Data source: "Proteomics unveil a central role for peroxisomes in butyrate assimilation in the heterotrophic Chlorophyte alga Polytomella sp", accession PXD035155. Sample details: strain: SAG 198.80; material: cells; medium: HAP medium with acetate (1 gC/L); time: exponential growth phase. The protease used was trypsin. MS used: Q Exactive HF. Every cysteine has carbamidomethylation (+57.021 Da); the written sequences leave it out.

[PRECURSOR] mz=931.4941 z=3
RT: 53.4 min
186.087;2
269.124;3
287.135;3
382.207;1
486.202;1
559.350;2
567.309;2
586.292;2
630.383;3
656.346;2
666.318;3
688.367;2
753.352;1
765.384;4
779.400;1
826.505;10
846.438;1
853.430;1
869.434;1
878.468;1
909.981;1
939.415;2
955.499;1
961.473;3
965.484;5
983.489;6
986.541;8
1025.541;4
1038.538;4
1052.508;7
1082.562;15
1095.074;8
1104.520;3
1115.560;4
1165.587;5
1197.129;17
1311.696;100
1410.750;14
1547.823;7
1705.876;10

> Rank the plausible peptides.
GQTLGFIEQLGTHVPVECPVAGELIK
Certainty: 0.99

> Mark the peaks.
559.350 y5, 630.383 y6, 826.505 y8, 986.541 y9, 1115.560 y10, 1311.696 y12, 656.346 y12++, 1410.750 y13, 1547.823 y14, 1705.876 y16, 909.981 y17++, 1038.538 y19++, 1095.074 y20++, 1197.129 y22++, 186.087 b2, 287.135 b3, 846.438 b8, 269.124 b3-H2O, 382.207 b4-H2O, 586.292 b6-H2O, 486.202 PVEC internal, 567.309 PVAGEL internal